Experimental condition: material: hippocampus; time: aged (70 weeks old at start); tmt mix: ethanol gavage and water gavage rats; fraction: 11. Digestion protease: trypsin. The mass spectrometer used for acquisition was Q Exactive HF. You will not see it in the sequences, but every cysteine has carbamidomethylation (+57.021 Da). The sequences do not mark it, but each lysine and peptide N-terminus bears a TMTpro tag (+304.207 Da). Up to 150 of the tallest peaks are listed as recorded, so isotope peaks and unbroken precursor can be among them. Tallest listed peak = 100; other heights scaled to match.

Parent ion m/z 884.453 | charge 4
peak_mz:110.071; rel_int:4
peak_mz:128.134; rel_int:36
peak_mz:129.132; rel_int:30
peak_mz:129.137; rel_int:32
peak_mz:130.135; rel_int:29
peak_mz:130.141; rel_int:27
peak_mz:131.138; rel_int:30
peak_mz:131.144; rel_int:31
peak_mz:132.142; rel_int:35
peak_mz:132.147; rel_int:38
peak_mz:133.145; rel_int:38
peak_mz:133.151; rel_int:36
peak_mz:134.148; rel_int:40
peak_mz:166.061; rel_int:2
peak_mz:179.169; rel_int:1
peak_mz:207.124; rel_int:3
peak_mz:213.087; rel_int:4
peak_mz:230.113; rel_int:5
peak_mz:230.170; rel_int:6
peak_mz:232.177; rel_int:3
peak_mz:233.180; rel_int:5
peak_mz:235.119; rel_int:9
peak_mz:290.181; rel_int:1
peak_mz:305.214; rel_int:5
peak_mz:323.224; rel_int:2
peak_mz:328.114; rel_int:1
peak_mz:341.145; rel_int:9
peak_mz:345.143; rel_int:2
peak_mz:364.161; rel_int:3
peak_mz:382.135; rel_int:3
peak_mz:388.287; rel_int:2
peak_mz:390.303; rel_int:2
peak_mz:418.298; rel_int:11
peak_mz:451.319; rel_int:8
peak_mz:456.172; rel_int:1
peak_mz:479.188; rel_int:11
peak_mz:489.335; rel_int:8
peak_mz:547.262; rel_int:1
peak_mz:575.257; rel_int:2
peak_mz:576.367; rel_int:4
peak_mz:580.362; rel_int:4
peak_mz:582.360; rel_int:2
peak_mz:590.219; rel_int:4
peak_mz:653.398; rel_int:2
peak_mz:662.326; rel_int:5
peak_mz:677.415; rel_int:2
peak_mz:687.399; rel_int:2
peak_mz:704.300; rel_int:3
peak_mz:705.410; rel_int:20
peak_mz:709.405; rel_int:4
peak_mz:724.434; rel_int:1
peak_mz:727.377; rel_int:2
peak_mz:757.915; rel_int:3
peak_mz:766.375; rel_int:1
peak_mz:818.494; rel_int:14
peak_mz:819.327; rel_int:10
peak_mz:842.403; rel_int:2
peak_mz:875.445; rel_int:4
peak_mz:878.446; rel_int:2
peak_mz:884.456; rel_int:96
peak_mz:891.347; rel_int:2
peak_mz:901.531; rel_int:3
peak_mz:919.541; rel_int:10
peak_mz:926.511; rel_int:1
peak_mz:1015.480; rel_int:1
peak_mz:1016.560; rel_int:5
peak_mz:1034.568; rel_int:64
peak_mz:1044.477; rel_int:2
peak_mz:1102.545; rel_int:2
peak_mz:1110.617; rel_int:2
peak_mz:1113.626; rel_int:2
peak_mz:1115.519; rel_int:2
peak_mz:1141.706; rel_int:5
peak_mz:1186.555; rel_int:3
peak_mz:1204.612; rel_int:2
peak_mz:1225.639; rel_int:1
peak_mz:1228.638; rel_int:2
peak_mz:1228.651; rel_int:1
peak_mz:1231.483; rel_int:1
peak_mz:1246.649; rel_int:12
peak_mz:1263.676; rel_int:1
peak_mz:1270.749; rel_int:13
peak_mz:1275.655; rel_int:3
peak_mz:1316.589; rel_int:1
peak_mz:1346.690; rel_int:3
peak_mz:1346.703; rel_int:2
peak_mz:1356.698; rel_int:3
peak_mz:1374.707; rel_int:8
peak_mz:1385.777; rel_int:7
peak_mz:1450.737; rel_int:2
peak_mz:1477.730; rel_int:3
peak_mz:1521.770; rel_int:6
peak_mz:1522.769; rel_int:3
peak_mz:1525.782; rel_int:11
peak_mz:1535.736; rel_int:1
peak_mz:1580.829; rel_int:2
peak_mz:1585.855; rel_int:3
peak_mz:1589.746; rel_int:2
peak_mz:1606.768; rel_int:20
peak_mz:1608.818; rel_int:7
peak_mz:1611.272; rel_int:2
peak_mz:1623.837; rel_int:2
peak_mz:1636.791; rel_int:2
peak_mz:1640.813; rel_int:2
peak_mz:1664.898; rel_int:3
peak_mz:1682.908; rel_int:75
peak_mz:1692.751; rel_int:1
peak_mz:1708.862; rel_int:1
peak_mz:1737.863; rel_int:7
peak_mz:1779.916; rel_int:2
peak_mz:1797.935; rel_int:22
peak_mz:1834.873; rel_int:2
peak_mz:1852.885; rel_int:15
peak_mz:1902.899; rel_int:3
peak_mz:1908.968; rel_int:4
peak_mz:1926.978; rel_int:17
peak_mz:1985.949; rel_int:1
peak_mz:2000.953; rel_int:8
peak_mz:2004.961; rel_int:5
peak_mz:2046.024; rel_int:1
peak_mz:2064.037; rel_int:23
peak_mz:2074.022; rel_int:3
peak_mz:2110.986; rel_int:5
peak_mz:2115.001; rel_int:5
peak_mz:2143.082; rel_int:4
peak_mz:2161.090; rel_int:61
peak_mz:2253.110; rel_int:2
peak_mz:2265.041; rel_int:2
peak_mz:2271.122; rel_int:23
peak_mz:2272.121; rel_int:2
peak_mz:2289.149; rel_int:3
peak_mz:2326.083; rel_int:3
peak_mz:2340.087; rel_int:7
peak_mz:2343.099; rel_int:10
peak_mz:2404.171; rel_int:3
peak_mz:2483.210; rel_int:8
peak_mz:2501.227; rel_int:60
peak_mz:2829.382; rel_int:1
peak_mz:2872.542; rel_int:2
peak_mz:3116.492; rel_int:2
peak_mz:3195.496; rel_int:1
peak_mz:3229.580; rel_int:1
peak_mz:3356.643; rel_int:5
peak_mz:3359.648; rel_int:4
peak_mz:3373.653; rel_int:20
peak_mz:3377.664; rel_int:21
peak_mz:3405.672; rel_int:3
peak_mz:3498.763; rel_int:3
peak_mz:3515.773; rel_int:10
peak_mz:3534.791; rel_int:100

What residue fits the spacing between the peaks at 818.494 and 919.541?
gap=101.047; residue=threonine (T); residue mass=101.048

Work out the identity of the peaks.
p 3534.791, p^4+ 884.456, y9 1682.908, b7 1034.568, y13 2161.090, y16 2501.227, reporter ion 134.148, reporter ion 132.147, reporter ion 133.145, reporter ion 133.151, reporter ion 128.134, reporter ion 132.142, reporter ion 129.137, reporter ion 131.144, reporter ion 129.132, reporter ion 131.138, reporter ion 130.135, reporter ion 130.141, y12 2064.037, y14-H2O 2271.122, y10 1797.935, b4 705.410, y11 1926.978, b14 1852.885, b5 818.494, y5 1270.749, b9 1246.649, b1 418.298, internal PHED 479.188, b6 919.541, internal PH 235.119, internal PDQ 341.145, b2 489.335, y16-H2O 2483.210, y1 451.319, b10 1374.707, b12 1608.818, y6 1385.777, b13 1737.863, y4 1141.706, b7-H2O 1016.560, tag ion 305.214, y13-H2O 2143.082, b3 576.367, y2 580.362, internal DP 213.087, y11-H2O 1908.968, y3 709.405, imm. H 110.071, internal PDQPHE 704.300, internal PH-CO 207.124, b6-H2O 901.531, internal HED 382.135, y14 2289.149, y15 2404.171, y8 1585.855, internal PHE 364.161, b10-H2O 1356.698, y7^2+ 757.915, y9-H2O 1664.898, y10-H2O 1779.916, a1 390.303, b14-H2O 1834.873, a12 1580.829, b4-H2O 687.399, b18 2265.041, y14-H2O isotope 2272.121, internal PDQPH 575.257, a10 1346.703, a4 677.415, b9-H2O 1228.638, y12-H2O 2046.024, internal DPDQ 456.172, internal DPD 328.114

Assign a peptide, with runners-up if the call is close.
1. LASELTDPDQPHEDPAEDEKEEK (99%)